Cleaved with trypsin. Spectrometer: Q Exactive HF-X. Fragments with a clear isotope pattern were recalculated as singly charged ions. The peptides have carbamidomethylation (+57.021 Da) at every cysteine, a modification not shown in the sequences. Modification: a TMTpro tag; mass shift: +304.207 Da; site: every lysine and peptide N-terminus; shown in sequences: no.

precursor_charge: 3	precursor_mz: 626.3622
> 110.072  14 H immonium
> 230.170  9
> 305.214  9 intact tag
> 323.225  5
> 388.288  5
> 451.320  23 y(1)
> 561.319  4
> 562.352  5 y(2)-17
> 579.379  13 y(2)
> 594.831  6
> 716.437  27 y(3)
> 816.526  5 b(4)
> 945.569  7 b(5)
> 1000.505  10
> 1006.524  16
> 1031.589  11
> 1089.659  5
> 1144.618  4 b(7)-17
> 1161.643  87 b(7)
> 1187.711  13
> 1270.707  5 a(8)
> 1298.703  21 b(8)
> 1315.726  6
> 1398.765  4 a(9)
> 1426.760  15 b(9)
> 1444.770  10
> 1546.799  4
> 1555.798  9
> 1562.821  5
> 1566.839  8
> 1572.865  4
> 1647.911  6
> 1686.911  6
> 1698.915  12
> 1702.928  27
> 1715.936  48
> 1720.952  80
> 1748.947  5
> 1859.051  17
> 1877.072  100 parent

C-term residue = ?
It is lysine (K).

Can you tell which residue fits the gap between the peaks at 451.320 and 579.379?
The residue mass of glutamine (Q) is 128.059, which matches the gap of 128.059.

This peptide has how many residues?
10 residues in total.

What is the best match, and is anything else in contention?
#1 LRLEETDHQK [99%]

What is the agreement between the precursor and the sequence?
The computed m/z is 626.3627; the error is therefore -0.8 ppm.

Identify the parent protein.
Plectin isoform X1 (LOC103048428, A0A9F3QTW4), residues 2193 to 2202.

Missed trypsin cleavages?
1, namely after R2.

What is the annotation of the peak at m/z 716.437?
The peak at m/z 716.437 is the ion y(3), which here means the last 3 residues (HQK), charge 1+.